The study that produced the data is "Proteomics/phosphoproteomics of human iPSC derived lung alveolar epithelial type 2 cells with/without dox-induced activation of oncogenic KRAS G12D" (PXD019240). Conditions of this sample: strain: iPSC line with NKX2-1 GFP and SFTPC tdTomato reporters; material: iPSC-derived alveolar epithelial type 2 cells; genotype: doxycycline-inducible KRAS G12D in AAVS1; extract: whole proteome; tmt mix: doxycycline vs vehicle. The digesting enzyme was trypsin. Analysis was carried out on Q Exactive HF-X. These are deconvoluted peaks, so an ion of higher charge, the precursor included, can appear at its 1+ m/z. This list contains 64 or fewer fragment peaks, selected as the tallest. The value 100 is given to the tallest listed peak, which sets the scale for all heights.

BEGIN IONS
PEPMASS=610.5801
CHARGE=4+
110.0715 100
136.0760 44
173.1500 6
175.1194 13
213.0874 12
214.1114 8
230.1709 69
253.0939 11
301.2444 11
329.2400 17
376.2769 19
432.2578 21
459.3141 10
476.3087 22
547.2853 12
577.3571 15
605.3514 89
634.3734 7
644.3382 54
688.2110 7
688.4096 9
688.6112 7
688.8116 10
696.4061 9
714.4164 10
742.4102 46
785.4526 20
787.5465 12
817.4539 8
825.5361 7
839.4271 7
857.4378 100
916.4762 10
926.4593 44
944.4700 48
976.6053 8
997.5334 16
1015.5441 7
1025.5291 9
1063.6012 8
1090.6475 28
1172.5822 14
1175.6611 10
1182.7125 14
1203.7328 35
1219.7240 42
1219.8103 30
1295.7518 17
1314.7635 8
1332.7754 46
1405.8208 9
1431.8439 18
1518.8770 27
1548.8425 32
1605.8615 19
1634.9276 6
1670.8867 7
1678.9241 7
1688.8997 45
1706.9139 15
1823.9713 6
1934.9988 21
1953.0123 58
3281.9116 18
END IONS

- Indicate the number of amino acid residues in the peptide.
  14 residues in total.

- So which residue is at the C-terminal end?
  Lysine [K].

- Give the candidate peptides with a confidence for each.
  (+229.16)-VFEHDSVELNC(+57.02)K(+229.16)M(+15.99)K(+229.16) - very strong

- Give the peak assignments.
  376.2769 [y1+], 634.3734 [y6++], 329.2400 [b1+], 476.3087 [b2+], 605.3514 [b3+], 742.4102 [b4+], 857.4378 [b5+], 944.4700 [b6+], 1172.5822 [b8+], 459.3141 [y2-CH4SO+], 976.6053 [y4-CH4SO+], 1090.6475 [y5-CH4SO+], 1203.7328 [y6-CH4SO+], 1332.7754 [y7-CH4SO+], 1431.8439 [y8-CH4SO+], 1518.8770 [y9-CH4SO+], 839.4271 [b5-H2O+], 926.4593 [b6-H2O+], 1025.5291 [b7-H2O+], 301.2444 [a1+], 577.3571 [a3+], 714.4164 [a4+], 916.4762 [a6+], 110.0715 [immonium H], 230.1709 [whole tag]

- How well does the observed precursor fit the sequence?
  theoretical_mz=610.5799; error=+0.3 ppm.